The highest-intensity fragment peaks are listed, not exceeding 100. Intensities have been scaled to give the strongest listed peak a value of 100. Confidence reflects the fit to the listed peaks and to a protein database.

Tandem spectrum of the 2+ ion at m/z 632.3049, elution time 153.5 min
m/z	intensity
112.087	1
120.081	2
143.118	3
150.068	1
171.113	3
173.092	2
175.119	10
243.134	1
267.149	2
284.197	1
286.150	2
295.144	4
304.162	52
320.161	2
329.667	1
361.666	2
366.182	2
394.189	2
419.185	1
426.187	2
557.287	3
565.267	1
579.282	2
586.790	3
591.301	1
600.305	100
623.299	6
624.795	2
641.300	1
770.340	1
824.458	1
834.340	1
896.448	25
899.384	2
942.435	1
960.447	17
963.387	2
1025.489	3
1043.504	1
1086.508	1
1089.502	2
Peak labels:
ion	m/z
Imm-R-NH3	112.087
a2	143.118
b2	171.113
y1	175.119
b3	284.197
y2-H2O	286.150
y2	304.162
y5-CH4SO^2	329.667
y5^2	361.666
y6-CH4SO^2	394.189
y3	419.185
y6^2	426.187
p-CH4SO^2	600.305
p-H2O^2	623.299
y6-NH3	834.340
b8-CH4SO	896.448
b8-H2O	942.435
b8	960.447
y7-NH3	963.387
b9-CH4SO	1025.489
ID: GLLEEM[Oxidation]RDER
Confidence in the match: 99%
Modifications: oxidation on M6; Chemical formula: C50H86N16O20S; Theoretical neutral mass: 1262.5925 Da; Intensity explained: 86%; Backbone bonds with an ion: 7 of 9; Observed mass: 1262.595 Da; Specificity: one end was not made by the enzyme

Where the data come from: The biological source of the sample is Homo sapiens. The sample: run type: pooled QC; method: Q Exactive HF-X, label-free data-dependent acquisition, unfractionated. Digested with trypsin. Fragment ions were generated by HCD.